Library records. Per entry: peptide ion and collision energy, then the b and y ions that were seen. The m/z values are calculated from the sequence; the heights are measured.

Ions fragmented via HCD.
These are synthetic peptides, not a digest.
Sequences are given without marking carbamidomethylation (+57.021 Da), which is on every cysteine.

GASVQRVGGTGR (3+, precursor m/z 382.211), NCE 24
	129.066  9.8 = b2
	216.098  2.5 = b3
	351.704  5.0 = y7++
	406.722  3.2 = b9++
	415.733  60.0 = y8++
	447.231  8.5 = y5
	465.267  24.9 = y9++
	508.783  100.0 = y10++

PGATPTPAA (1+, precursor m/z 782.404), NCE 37
	155.081  17.5 = b2
	226.119  43.0 = b3
	258.145  100.0 = y3
	327.166  28.2 = b4
	359.193  7.8 = y4
	424.219  5.8 = b5
	456.245  10.3 = y5

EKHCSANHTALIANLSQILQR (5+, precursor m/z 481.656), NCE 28
	175.119  14.7 = y1
	208.634  4.1 = y3++
	265.176  6.7 = y4++
	303.178  26.1 = y2
	355.823  3.2 = b9+++
	372.722  3.5 = y6++
	379.502  5.1 = b10+++
	416.262  98.0 = y3
	417.196  10.8 = b11+++
	454.891  7.1 = b12+++
	478.570  14.8 = b13+++
	482.706  6.3 = b8++
	516.584  22.0 = b14+++
	529.346  98.7 = y4
	533.230  2.7 = b9++
	554.279  5.5 = b15+++
	568.749  18.6 = b10++
	583.290  5.6 = b16+++
	625.291  85.6 = b11++
	657.404  100.0 = y5
	681.833  79.1 = b12++
	717.351  97.5 = b13++
	744.436  28.2 = y6
	774.373  88.2 = b14++
	830.915  7.0 = b15++
	874.431  4.3 = b16++

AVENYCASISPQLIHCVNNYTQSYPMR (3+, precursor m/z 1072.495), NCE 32
	171.113  63.9 = b2
	175.119  23.6 = y1
	300.155  11.0 = b3
	403.212  56.4 = y3
	414.198  22.4 = b4
	566.276  23.0 = y4
	577.262  34.7 = b5
	653.308  25.8 = y5
	781.366  17.1 = y6
	835.364  35.4 = y13++
	882.414  30.7 = y7
	891.906  15.2 = y14++
	948.448  15.7 = y15++
	1045.477  18.8 = y8
	1061.004  93.3 = y17++
	1104.520  87.7 = y18++
	1159.520  16.9 = y9
	1161.062  18.2 = y19++
	1204.578  56.8 = y20++
	1240.096  41.5 = y21++
	1273.563  55.5 = y10
	1320.112  30.7 = y22++
	1372.631  42.1 = y11
	1458.665  7.7 = y24++
	1523.186  8.0 = y25++
	1532.662  66.6 = y12
	1669.721  100.0 = y13
	1782.805  27.3 = y14
	1895.889  9.8 = y15

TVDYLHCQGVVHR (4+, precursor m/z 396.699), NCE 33
	156.593  8.4 = y2++
	175.119  88.6 = y1
	201.123  42.8 = b2
	206.127  14.4 = y3++
	312.178  64.4 = y2
	316.150  4.4 = b3
	411.246  100.0 = y3
	428.216  14.4 = y7++
	461.891  1.7 = y11+++
	496.746  61.9 = y8++
	510.315  14.8 = y4
	553.288  14.0 = y9++
	567.336  43.9 = y5
	634.819  6.9 = y10++
	692.333  10.6 = y11++
	695.395  19.5 = y6
	855.425  51.4 = y7
	992.484  9.8 = y8

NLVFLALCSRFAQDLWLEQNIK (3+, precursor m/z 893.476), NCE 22
	147.113  6.6 = y1
	228.134  42.8 = b2
	260.197  2.9 = y2
	327.203  66.0 = b3
	374.240  6.8 = y3
	465.756  6.3 = y7++
	474.271  17.3 = b4
	502.298  9.5 = y4
	522.298  2.8 = y8++
	587.355  17.0 = b5
	587.824  8.3 = b10++
	631.341  25.4 = y5
	643.841  5.4 = y10++
	658.392  12.9 = b6
	661.358  2.8 = b11++
	679.359  1.9 = y11++
	696.876  9.6 = b12++
	744.425  37.0 = y6
	752.893  2.3 = y12++
	760.906  5.3 = b13++
	771.476  5.9 = b7
	818.419  47.0 = b14++
	830.944  4.6 = y13++
	874.460  7.5 = y14++
	874.961  30.2 = b15++
	930.504  42.7 = y7
	931.507  23.8 = b8
	954.475  26.6 = y15++
	968.001  16.8 = b16++
	1011.017  22.8 = y16++
	1024.543  7.0 = b17++
	1043.588  6.5 = y8
	1046.536  52.8 = y17++
	1103.078  31.4 = y18++
	1158.615  11.1 = y9
	1174.640  5.2 = b10
	1176.612  100.0 = y19++
	1210.115  2.8 = b20++
	1226.146  52.5 = y20++
	1266.657  4.5 = b21++
	1286.674  7.7 = y10
	1321.708  2.5 = b11
	1357.711  3.2 = y11
	1392.746  4.2 = b12
	1504.779  2.5 = y12
	1748.915  3.2 = b15

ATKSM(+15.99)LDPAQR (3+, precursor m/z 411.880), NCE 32
	173.092  4.5 = b2
	175.119  11.2 = y1
	236.137  17.0 = y4++
	268.131  4.4 = b5++
	301.187  0.9 = b3
	303.178  6.4 = y2
	350.193  2.4 = y6++
	374.215  17.3 = y3
	382.186  0.6 = b7++
	388.219  1.6 = b4
	471.267  100.0 = y4
	531.274  1.9 = y9++
	535.254  11.4 = b5
	581.798  1.3 = y10++
	586.294  3.6 = y5
	648.339  2.4 = b6
	699.378  3.3 = y6
	763.365  1.6 = b7
	846.414  0.7 = y7
	933.446  2.3 = y8

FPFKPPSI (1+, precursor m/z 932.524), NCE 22
	245.128  4.3 = b2
	392.197  8.0 = b3
	413.239  100.0 = y4
	520.292  51.4 = b4
	541.334  8.9 = y5
	617.345  7.2 = b5
	688.403  3.6 = y6
	801.429  2.9 = b7

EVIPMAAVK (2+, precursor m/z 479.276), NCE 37
	147.113  22.8 = y1
	229.118  46.5 = b2
	246.181  16.2 = y2
	308.678  40.9 = y6++
	317.218  20.5 = y3
	365.220  0.3 = y7++
	388.255  38.8 = y4
	519.296  29.2 = y5
	616.349  100.0 = y6
	729.433  13.6 = y7
	828.501  0.4 = y8

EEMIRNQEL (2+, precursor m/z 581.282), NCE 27
	132.102  38.0 = y1
	259.092  65.5 = b2
	261.145  10.5 = y2
	389.203  3.2 = y3
	390.133  20.2 = b3
	451.213  10.2 = b7++
	452.239  7.1 = y7++
	503.246  4.3 = y4
	515.735  15.5 = b8++
	659.347  89.4 = y5
	772.431  59.7 = y6
	901.420  36.8 = b7
	903.472  100.0 = y7
	1030.462  31.2 = b8
	1032.514  6.8 = y8